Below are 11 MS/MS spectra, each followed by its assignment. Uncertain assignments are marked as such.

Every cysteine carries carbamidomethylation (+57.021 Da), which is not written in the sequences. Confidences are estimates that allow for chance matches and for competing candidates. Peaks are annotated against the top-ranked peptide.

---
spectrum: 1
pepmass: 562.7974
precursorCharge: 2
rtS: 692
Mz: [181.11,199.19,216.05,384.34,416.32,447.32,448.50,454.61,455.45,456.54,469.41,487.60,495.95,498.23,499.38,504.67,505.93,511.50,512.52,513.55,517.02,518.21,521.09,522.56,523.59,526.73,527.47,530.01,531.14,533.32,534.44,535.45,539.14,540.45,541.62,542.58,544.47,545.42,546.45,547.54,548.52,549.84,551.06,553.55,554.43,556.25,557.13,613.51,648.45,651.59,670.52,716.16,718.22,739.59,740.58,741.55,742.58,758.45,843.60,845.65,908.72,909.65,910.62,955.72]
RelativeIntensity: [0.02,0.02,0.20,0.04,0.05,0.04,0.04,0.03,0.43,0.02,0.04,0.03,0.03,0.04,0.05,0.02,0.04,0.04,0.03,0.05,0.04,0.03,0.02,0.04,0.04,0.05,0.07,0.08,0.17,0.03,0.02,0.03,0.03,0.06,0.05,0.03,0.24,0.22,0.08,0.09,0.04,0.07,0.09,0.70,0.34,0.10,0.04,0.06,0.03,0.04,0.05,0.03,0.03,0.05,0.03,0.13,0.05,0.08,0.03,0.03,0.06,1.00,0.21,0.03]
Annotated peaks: none made
Ranked matches: unassigned

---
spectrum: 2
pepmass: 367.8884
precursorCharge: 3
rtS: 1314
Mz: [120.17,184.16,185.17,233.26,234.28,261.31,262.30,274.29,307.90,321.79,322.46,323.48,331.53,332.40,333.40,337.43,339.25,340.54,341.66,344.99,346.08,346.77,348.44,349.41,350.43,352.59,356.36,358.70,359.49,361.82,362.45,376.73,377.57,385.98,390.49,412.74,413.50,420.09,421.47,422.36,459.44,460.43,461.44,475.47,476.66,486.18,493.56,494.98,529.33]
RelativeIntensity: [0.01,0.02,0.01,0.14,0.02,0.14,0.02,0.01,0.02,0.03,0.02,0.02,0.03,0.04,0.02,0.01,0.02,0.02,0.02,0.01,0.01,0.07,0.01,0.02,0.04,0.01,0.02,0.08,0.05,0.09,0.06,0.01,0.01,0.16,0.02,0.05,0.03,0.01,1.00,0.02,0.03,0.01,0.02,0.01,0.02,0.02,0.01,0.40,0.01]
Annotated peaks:
  323.48 y3 +VAK(+6)
  385.98 y7^2
  421.47 y8^2 +A
  494.98 y9^2 +F
  261.31 b2 +IF
  332.40 b3 +A
  233.26 a2
Ranked matches: {"IFAPNHVVAK(+6)": 0.99}
Error: -0.4 ppm; Matched intensity: 64%; Residues whose order the peaks leave open: P4-V7, V8-K10

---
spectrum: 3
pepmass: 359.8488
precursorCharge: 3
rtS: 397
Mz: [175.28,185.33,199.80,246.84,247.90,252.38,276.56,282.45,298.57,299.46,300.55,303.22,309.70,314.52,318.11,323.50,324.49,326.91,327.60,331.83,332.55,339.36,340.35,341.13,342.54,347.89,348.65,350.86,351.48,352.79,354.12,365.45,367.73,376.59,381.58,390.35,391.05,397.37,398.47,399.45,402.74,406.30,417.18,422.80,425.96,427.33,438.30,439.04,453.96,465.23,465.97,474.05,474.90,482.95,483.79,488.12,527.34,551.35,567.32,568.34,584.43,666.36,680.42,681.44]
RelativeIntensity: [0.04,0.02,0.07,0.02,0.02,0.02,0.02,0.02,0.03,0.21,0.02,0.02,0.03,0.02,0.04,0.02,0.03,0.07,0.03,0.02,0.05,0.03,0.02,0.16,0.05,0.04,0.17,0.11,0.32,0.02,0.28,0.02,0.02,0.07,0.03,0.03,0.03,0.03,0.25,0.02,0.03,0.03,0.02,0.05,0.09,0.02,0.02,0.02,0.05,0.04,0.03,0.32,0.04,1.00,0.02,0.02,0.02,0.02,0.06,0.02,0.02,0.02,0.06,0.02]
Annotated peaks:
  299.46 y2 +NR(+10)
  398.47 y3 +V
  584.43 y5 +GE
  425.96 y7^2 +HE
  482.95 y8^2 +N
  365.45 b3 +INH
  680.42 b6 +EGE
  341.13 b6^2
  474.05 y8-H2O^2
  348.65 y6-H2O^2 or y6-NH3^2
  354.12 precursor-H2O^3
  399.45 y3 13C
  681.44 b6 13C
Ranked matches: {"INHEGEVNR(+10)": 0.99}
Error: +0.7 ppm; Matched intensity: 58%; Residues whose order the peaks leave open: G5-E6, N8-R9

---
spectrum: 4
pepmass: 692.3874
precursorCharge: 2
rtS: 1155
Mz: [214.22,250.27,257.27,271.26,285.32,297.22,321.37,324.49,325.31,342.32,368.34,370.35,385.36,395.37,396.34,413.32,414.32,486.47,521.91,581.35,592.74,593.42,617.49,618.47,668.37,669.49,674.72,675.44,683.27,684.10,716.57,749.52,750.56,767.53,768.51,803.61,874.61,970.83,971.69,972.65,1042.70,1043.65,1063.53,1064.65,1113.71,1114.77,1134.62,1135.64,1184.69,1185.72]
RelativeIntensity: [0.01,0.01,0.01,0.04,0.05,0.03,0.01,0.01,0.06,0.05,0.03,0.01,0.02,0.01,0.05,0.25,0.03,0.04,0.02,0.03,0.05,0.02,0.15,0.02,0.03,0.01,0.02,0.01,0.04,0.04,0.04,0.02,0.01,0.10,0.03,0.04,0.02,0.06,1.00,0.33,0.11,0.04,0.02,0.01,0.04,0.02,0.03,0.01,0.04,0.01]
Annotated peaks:
  250.27 y2 +PK(+6)
  321.37 y3 +A
  617.49 y6 +PAQ
  716.57 y7 +V
  803.61 y8 +S
  971.69 y10 +PA
  486.47 y10^2
  1042.70 y11 +A
  1113.71 y12 +A
  1184.69 y13 +A
  271.26 b3 +AQA
  342.32 b4 +A
  413.32 b5 +A
  581.35 b7 +PA
  668.37 b8 +S
  767.53 b9 +V
  1134.62 b13
  325.31 b4-NH3
  396.34 b5-NH3
  749.52 b9-H2O
  385.36 a5
  414.32 b5 13C
  618.47 y6 13C
  669.49 b8 13C
  768.51 b9 13C
  972.65 y10 13C
  1043.65 y11 13C
  1114.77 y12 13C
  1135.64 b13 13C
  1185.72 y13 13C
Ranked matches: {"AQAAAPASVPAQAPK(+6)": 0.99}
Error: -0.8 ppm; Matched intensity: 85%; Residues whose order the peaks leave open: A1-Q2, P6-A7, P10-Q12, P14-K15

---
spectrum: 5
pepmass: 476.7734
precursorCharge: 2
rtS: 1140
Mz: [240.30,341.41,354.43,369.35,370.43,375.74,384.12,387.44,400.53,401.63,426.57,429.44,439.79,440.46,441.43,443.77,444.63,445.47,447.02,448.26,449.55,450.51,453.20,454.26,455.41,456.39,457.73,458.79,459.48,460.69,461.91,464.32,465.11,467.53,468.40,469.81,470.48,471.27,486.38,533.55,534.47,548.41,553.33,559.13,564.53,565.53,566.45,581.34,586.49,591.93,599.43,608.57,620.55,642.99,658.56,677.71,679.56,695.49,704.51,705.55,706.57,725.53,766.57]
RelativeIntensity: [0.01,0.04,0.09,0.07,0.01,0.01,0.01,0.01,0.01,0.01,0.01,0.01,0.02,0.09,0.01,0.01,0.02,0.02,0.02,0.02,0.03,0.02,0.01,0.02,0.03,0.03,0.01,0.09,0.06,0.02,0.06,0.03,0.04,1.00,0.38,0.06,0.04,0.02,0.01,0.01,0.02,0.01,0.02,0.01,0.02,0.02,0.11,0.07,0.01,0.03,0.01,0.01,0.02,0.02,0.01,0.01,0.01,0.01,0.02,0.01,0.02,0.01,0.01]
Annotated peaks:
  354.43 y3 +NSK(+6)
  467.53 y4 +I
  566.45 y5 +V
  449.55 y4-H2O
  369.35 b4-H2O
  370.43 b4-H2O 13C
Ranked matches: {"EGSLVINSK(+6)": 0.99}
Error: -1.0 ppm; Matched intensity: 44%; Residues whose order the peaks leave open: E1-L4, N7-K9

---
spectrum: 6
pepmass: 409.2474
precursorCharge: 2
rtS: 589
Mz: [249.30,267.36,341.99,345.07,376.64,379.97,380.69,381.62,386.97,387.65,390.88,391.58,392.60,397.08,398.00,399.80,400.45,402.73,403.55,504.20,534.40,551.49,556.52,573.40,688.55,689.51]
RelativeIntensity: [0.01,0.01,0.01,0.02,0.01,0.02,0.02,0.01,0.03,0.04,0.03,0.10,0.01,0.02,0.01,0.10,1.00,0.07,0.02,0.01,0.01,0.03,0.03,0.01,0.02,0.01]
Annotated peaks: none made
Ranked matches: no reliable match

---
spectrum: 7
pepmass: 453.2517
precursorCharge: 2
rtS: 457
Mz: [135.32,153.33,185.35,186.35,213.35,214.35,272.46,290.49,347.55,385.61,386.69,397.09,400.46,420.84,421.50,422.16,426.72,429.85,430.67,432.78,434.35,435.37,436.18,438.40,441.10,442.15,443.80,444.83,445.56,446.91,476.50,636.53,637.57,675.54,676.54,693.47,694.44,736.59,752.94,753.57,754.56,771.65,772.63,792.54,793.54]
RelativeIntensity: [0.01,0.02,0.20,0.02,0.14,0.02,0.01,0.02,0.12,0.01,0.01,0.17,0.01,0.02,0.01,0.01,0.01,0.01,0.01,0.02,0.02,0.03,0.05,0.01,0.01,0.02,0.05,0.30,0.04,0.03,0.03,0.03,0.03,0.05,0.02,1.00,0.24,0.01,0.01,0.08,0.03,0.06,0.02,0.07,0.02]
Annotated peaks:
  153.33 y1 +K(+6)
  476.50 y4 +SVH
  636.53 y5 +C
  693.47 y6 +G
  347.55 y6^2
  792.54 y7 +V
  397.09 y7^2
  213.35 b2 +IV
  753.57 b7
  675.54 y6-H2O
  185.35 a2
  694.44 y6 13C
  754.56 b7 13C
  793.54 y7 13C
Ranked matches: {"IVGCSVHK(+6)": 0.99}
Error: -0.8 ppm; Matched intensity: 70%; Residues whose order the peaks leave open: S5-H7

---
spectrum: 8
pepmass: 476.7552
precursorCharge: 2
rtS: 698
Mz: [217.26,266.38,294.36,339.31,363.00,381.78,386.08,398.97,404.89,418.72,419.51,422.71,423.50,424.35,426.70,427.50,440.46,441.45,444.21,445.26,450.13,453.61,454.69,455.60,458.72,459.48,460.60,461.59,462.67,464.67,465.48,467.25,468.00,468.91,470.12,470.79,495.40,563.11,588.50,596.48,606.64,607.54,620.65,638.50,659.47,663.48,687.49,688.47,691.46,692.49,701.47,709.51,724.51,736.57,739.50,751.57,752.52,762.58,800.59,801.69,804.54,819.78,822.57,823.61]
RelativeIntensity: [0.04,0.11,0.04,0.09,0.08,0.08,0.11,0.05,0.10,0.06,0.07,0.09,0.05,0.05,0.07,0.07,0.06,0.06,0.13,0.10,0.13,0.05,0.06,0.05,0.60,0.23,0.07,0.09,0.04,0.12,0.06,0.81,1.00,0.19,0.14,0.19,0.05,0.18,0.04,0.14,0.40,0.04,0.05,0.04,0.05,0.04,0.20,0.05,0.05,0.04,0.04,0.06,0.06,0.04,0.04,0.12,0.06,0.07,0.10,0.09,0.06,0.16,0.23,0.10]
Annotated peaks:
  266.38 y2 +LK(+6)
  495.40 y4 +ND
  596.48 y5 +T
  724.51 y6 +Q
  823.61 y7 +V
  687.49 b6
  800.59 b7 +L
  339.31 b3-H2O
  440.46 b4-H2O
  659.47 a6
  468.00 precursor-H2O^2
  688.47 b6 13C
Ranked matches: {"EVQTNDLK(+6)": 0.98}
Error: -1.1 ppm; Matched intensity: 26%; Residues whose order the peaks leave open: N5-D6

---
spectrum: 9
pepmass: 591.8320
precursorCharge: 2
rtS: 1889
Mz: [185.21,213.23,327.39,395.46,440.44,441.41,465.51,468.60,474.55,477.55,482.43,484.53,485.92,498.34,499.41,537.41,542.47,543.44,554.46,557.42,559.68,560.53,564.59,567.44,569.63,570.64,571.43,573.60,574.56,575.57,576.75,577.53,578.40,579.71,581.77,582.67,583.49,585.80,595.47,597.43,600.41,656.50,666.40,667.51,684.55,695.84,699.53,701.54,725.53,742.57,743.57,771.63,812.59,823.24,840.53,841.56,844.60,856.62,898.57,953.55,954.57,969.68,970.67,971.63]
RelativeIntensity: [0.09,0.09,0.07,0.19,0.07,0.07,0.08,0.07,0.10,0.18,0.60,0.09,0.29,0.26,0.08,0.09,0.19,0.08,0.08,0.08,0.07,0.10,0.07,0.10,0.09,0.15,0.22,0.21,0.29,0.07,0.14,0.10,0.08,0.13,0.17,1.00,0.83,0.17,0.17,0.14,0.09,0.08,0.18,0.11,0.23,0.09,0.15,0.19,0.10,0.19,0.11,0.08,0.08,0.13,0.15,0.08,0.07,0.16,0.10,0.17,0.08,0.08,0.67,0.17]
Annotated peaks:
  395.46 y3 +NQK(+6)
  482.43 y4 +S
  595.47 y5 +I
  742.57 y6 +F
  856.62 y7 +N
  970.67 y8 +N
  485.92 y8^2
  542.47 y9^2 +L
  213.23 b2 +VL
  327.39 b3 +N
  441.41 b4 +N
  701.54 b6 +FI
  725.53 y6-NH3
  571.43 b5-NH3
  684.55 b6-NH3
  771.63 b7-NH3
  185.21 a2
  582.67 precursor-H2O^2
  743.57 y6 13C
  971.63 y8 13C
Ranked matches: {"VLNNFISNQK(+6)": 0.99}
Error: -0.5 ppm; Matched intensity: 46%; Residues whose order the peaks leave open: N8-K10

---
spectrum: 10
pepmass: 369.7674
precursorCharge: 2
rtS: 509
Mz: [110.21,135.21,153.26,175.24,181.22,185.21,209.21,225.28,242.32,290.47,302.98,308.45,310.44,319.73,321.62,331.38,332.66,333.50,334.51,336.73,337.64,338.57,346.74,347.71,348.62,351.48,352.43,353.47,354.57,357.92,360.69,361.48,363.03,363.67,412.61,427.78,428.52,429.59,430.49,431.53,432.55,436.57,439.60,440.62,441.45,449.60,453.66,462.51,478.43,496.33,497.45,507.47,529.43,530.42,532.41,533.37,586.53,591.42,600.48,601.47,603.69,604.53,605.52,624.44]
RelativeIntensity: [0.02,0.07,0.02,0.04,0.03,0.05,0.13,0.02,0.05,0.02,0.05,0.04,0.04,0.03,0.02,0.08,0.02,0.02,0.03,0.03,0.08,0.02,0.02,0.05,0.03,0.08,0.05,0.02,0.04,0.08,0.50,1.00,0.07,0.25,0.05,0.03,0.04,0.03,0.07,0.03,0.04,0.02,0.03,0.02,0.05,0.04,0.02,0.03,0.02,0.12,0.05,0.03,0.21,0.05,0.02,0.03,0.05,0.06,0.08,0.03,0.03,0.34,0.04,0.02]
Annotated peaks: none made
Ranked matches: none found

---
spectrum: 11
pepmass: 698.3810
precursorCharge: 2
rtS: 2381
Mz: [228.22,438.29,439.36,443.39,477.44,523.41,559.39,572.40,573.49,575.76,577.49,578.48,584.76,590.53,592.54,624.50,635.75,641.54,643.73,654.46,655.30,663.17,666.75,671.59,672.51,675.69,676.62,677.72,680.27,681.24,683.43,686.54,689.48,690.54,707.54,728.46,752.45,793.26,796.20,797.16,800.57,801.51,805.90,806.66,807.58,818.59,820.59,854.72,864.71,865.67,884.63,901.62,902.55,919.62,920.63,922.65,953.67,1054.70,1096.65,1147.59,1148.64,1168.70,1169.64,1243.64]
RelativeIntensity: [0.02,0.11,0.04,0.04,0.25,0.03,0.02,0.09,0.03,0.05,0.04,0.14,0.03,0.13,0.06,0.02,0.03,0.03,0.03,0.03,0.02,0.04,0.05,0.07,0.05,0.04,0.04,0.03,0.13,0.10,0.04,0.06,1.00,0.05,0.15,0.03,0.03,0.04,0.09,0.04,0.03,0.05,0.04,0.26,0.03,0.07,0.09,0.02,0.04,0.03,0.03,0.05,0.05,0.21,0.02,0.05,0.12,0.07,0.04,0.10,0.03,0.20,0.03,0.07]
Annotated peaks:
  477.44 y4
  578.48 y5 +T
  707.54 y6 +E
  806.66 y7 +V
  953.67 y8 +F
  1054.70 y9 +T
  1168.70 y10 +N
  641.54 y11^2 +I
  228.22 b2 +NI
  443.39 b4 +NT
  590.53 b5 +F
  818.59 b7 +VE
  919.62 b8 +T
  1243.64 b11 +PVQ
  572.40 b5-H2O
  800.57 b7-H2O
  801.51 b7-NH3
  901.62 b8-H2O
  902.55 b8-NH3
  807.58 y7 13C
  920.63 b8 13C
  1169.64 y10 13C
Ranked matches: {"NINTFVETPVQK(+6)": 0.99}
Error: -1.9 ppm; Matched intensity: 42%; Residues whose order the peaks leave open: P9-Q11

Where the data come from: Organism of origin: Homo sapiens. Insertional ChIP (iChIP) was used to identify proteins binding to the p16INK4A gene in the human colon cancer cell line HCT116. A LexA-binding element was knocked into the p16INK4A promoter, a 3xFLAG-tagged LexA DNA-binding domain was expressed, and heavy and light SILAC-labelled cells were mixed, immunoprecipitated with anti-FLAG and analysed by LC-MS/MS. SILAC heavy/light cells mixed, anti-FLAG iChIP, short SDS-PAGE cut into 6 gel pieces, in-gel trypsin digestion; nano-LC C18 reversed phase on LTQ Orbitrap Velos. The sample: strain: HCT116; material: cells; treatment: anti-FLAG immunoprecipitation (iChIP of p16INK4A locus). Protein cleavage by trypsin. MS2 spectra: CID, acquired on LTQ Orbitrap Velos. MS2 resolution: low (0.5 m/z tolerance).